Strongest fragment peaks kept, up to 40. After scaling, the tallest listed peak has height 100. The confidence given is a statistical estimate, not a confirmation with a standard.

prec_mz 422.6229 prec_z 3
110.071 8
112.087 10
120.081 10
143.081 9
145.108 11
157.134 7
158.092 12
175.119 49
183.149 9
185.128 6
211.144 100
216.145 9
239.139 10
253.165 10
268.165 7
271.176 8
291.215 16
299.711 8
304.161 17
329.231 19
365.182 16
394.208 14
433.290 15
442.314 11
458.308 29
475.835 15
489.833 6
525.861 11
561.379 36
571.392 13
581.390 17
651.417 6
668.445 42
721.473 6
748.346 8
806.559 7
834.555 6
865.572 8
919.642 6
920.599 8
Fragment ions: 175.119 = y_1 | 458.308 = y_4 | 571.392 = y_5 | 668.445 = y_6 | 525.861 = y_9++ | 216.145 = b_1 | 329.231 = b_2 | 442.314 = b_3 | 299.711 = b_4++ | 865.572 = b_7 | 433.290 = b_7++ | 489.833 = b_8++ | 158.092 = y_1-NH3 | 271.176 = y_2-NH3 | 651.417 = y_6-NH3 | 920.599 = y_8-NH3 | 581.390 = b_4-NH3 | 183.149 = int. PL-CO | 211.144 = int. PL | 268.165 = int. PLG | 112.087 = Imm-R-NH3 | 145.108 = whole tag
Top hit: (+144.10)-ALLRPLGLLR (confident)
Theoretical neutral mass: 1264.8465 Da
Precursor error: +0.3 ppm
Explained intensity: 66%
Bond coverage: 9 of 9
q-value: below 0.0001
From protein: Testis specific expressed protein 6 (Gm15881, C0IQA8)
Protein positions: 7-16
Protein's organism: Mus musculus
Order taken from the database: none

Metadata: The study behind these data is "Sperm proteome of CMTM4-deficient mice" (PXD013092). Species: Mus musculus. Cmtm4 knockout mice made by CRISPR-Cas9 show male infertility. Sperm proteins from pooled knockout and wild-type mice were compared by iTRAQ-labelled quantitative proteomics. Conditions of this sample: material: sperm; itraq mix: Cmtm4 knockout and wild type. The protein sample was treated with trypsin for digestion. Which instrument? Q Exactive.